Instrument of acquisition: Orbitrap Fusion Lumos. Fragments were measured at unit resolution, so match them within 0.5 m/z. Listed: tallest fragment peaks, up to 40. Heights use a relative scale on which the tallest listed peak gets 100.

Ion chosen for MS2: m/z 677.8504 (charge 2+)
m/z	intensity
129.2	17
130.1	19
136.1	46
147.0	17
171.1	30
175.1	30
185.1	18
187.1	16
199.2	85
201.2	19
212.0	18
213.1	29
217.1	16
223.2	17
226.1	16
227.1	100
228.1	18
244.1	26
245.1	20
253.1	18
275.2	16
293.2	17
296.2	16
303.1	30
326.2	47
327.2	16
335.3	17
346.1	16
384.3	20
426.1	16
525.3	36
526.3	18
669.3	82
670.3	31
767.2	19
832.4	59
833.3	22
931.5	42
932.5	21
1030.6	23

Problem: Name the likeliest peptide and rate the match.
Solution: LLVVYPWT[+79.9663]QR (99%)

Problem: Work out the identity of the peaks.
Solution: 227.1 b2; 199.2 a2; 832.4 y6-H3PO4; 326.2 b3; 136.1 imm. Y; 931.5 y7-H3PO4; 303.1 y2; 175.1 y1; 1030.6 y8-H3PO4; 833.3 y6-H3PO4 13C; 932.5 y7-H3PO4 13C; 384.3 y5++; 767.2 y5; 335.3 y5-H3PO4++